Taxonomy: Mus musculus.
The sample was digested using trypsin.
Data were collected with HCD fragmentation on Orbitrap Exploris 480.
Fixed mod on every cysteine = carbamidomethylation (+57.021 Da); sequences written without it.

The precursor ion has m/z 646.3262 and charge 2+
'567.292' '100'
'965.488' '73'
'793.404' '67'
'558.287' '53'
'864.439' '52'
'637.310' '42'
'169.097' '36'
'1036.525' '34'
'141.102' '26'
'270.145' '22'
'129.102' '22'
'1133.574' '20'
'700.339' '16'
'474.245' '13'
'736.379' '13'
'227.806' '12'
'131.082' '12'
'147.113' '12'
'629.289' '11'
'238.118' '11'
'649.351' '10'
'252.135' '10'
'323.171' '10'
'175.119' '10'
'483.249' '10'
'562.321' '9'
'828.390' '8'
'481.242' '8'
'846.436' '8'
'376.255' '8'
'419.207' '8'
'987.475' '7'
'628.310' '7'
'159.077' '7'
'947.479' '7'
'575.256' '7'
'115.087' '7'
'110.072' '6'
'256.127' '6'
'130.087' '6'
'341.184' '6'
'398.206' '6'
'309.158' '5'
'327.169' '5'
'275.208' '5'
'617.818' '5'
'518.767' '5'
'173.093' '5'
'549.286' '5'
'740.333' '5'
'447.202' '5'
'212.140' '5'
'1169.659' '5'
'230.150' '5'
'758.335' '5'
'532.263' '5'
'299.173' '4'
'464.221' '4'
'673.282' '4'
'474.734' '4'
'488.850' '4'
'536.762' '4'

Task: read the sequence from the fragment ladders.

Precursor at m/z 646.3262 and 2+, hence neutral mass 1290.638 Da.

Reading from the C-terminal end, the y series starts at water plus a proton (19.018):
y1 147.113: +128.095 = K
y2 275.208: +128.095 = K
y3 376.255: +101.047 = T
y? 562.321: +186.066 = possibly W, or A + D, or E + G (order not shown)
y? 649.351: +87.030 = S
y? 736.379: +87.028 = S
y? 793.404: +57.025 = G
y? 864.439: +71.035 = A
y? 965.488: +101.049 = T
y? 1036.525: +71.037 = A
y? 1133.574: +97.049 = P
Gap from the last y ion to MH+: 158.07 = possibly A + S, or G + T (order not shown)

Take a proton (1.007) as the start and read the b series from the N-terminus:
b2 159.077: +158.070 = possibly A + S, or G + T (order not shown)
b3 256.127: +97.050 = P
b4 327.169: +71.042 = A

These singly charged ions give only part of the sequence: <158.070>PATAGSS<186.066>TKK.

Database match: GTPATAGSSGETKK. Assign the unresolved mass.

GT accounts for the 158.070 gap (calc. 158.069).
GE accounts for the 186.066 gap (calc. 186.064).
Total: 1290.642 Da calculated, 1290.638 Da from the precursor.

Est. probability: 99%
Assignments: 129.102 y_1-H2O | 130.087 y_1-NH3 | 131.082 a_2 | 141.102 int PA-CO | 147.113 y_1 | 159.077 b_2 | 169.097 int PA | 173.093 int AT | 212.140 int TK-H2O | 230.150 int TK | 238.118 b_3-H2O | 252.135 int TPA-H2O | 256.127 b_3 | 270.145 int TPA | 275.208 y_2 | 299.173 a_4 | 309.158 b_4-H2O | 327.169 b_4 | 341.184 int PATA | 376.255 y_3 | 398.206 int PATAG | 474.245 y_10-H2O^2+ | 474.734 y_10-NH3^2+ | 481.242 b_6-H2O | 483.249 y_10^2+ | 518.767 y_11^2+ | 558.287 y_12-H2O^2+ | 562.321 y_5 | 567.292 y_12^2+ | 617.818 y_13^2+ | 649.351 y_6 | 736.379 y_7 | 793.404 y_8 | 846.436 y_9-H2O | 864.439 y_9 | 947.479 y_10-H2O | 965.488 y_10 | 1036.525 y_11 | 1133.574 y_12